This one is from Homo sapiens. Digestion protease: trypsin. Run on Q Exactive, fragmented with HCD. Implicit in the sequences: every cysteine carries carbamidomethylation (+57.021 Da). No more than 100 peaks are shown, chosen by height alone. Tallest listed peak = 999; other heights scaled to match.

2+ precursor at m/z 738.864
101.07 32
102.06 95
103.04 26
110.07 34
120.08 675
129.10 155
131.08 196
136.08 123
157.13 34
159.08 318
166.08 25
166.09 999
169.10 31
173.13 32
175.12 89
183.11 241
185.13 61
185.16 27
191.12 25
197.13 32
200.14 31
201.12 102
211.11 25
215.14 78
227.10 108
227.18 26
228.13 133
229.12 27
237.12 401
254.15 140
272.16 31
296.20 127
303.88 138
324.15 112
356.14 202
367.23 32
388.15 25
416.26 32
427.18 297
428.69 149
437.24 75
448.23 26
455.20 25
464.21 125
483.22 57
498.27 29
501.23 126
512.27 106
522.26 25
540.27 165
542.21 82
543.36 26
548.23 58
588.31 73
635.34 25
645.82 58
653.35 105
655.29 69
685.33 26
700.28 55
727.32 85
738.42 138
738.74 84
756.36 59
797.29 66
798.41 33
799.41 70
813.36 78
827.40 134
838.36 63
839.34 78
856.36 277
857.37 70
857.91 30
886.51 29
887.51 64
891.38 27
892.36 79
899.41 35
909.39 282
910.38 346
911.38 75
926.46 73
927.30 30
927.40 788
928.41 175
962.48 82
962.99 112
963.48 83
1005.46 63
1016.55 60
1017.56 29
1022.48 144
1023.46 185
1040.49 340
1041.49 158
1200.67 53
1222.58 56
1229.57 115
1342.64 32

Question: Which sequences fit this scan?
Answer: LNGTDPEEAILSAF
Match confidence: 99%

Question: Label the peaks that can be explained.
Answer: 102.06 is imm(E) | 120.08 is imm(F) | 131.08 is int(GT-CO) | 157.13 is int(AI-CO) | 159.08 is int(GT) | 166.09 is y1 | 173.13 is int(LS-CO) | 183.11 is int(LS-H2O) | 185.13 is int(AI) | 200.14 is a2 | 201.12 is int(LS) | 211.11 is b2-NH3 | 227.10 is int(PE) | 227.18 is int(IL) | 228.13 is b2 | 237.12 is y2 | 254.15 is int(LSA-H2O) | 272.16 is int(LSA) | 324.15 is y3 | 356.14 is int(PEE) | 388.15 is int(NGTD) | 427.18 is int(PEEA) | 437.24 is y4 | 483.22 is b5-H2O | 501.23 is b5 | 540.27 is int(PEEAI) | 653.35 is int(PEEAIL) | 727.32 is b7 | 838.36 is b8-H2O | 839.34 is b8-NH3 | 856.36 is b8 | 857.37 is b8 isotope | 899.41 is a9 | 909.39 is b9-H2O | 910.38 is b9-NH3 | 911.38 is b9-NH3 isotope | 927.40 is b9 | 928.41 is b9 isotope | 1022.48 is b10-H2O | 1023.46 is b10-NH3 | 1040.49 is b10 | 1041.49 is b10 isotope | 1222.58 is b12-H2O

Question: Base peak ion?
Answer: m/z 166.09 corresponds to y1, i.e. the last residue (F), charge 1+.